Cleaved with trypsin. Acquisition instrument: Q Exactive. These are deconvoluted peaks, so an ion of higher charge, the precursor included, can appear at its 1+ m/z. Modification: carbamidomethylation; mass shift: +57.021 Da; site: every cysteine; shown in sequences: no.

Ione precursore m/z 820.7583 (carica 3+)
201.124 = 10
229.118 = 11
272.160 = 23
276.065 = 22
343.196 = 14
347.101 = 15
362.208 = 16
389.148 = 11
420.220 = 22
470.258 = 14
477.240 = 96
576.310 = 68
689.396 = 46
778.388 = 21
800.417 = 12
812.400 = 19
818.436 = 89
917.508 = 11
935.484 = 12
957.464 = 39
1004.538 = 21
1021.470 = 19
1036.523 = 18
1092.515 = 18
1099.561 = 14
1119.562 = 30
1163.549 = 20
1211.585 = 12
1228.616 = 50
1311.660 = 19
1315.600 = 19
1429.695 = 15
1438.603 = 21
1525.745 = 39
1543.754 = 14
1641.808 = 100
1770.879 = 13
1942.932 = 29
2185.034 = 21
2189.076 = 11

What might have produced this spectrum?
SALAQSGLKNEEIDSVEIVGGSTR
ID confidence: 0.98

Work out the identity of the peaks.
477.24 (y5); 818.44 (y8); 576.31 (y6); 1228.62 (b12); 689.40 (y7); 1525.75 (b15-H2O); 1119.56 (y11); 272.16 (b3); 420.22 (y4); 1004.54 (y10); 1543.75 (b15); 1099.56 (b11); 343.20 (b4); 1211.59 (b12-NH3); 800.42 (y8-H2O); 229.12 (int. ID); 2189.08 (y21); 917.51 (y9); 201.12 (int. ID-CO)

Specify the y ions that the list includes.
y4, y5, y6, y7, y8, y9, y10, y11 and y21.

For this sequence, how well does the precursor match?
Compared with the calculated m/z (820.7574), the error amounts to +1.1 ppm.

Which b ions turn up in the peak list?
b3, b4, b11, b12 and b15.